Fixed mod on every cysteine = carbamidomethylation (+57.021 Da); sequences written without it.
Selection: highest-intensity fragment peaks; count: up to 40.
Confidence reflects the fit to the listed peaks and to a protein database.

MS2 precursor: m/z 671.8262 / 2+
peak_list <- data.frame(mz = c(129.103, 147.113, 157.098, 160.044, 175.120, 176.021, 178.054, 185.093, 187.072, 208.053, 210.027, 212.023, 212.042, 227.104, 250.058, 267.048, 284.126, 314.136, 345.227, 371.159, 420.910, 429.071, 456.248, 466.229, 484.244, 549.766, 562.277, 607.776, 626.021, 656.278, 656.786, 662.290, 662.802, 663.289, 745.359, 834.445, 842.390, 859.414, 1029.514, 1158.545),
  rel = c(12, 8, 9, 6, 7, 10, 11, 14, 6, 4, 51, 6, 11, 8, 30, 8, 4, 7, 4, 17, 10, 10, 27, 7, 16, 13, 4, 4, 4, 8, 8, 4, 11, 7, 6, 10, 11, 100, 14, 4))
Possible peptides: {"SPEGLPAEICRN": 0.90}
Mods: only the fixed ones
Elemental formula: C55H91N17O20S
Explained intensity: 46%
Backbone bonds with an ion: 5 of 11
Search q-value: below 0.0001
Fragment matches:
- y7, 859.41
- a5, 456.25
- b4, 371.16
- b5, 484.24
- y9, 1029.51
- b2, 185.09
- y7-NH3, 842.39
- a2, 157.10
- b5-H2O, 466.23
- b3, 314.14
- y4, 562.28
- PEG internal, 284.13
- y10, 1158.55

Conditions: Protein cleavage by trypsin. Measurements were performed with Q Exactive as the instrument.